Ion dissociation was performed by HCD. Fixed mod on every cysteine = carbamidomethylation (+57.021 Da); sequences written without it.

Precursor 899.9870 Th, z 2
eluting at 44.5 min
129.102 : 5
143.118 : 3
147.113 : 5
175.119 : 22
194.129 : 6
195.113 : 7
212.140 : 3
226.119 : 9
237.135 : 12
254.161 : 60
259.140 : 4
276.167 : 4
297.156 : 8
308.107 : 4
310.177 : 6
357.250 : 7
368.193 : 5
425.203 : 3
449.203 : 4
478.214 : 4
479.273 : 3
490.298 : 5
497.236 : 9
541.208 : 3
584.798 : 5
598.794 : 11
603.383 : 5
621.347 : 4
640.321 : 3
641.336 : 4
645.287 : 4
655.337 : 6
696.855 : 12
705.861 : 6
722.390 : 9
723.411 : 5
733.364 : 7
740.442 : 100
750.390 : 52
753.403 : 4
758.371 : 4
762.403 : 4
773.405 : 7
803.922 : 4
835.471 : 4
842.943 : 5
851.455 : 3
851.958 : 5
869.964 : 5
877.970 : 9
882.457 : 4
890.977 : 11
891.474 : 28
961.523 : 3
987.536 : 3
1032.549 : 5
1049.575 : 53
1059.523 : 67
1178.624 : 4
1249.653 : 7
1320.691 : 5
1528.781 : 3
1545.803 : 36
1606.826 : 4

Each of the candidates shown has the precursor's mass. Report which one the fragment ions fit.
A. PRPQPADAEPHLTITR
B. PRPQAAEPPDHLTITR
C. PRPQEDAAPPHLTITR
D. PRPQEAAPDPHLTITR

B, that is, PRPQAAEPPDHLTITR.

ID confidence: confident
Peaks accounted for: y1+ (175.119); internal-PP (195.113); internal-PQ (226.119); b2-NH3+ (237.135); b2+ (254.161); y2-NH3+ (259.140); y2+ (276.167); internal-PQA (297.156); internal-PQAA (368.193); b4+ (479.273); y4+ (490.298); internal-PQAAE (497.236); b11++ (598.794); y5+ (603.383); b6+ (621.347); b12++ (655.337); b13-H2O++ (696.855); b13++ (705.861); a7+ (722.390); y6-NH3+ (723.411); b7-NH3+ (733.364); y6+ (740.442); b7+ (750.390); b14-H2O++ (753.403); b14++ (762.403); y14++ (773.405); b15-H2O++ (803.922); y15-NH3++ (842.943); y15++ (851.455); y15++ M+1 (851.958); precursor-H2O++ (890.977); precursor-NH3++ (891.474); y9-NH3+ (1032.549); y9+ (1049.575); b10+ (1059.523); y10+ (1178.624); y11+ (1249.653); y12+ (1320.691); y14-NH3+ (1528.781); y14+ (1545.803); b15-H2O+ (1606.826)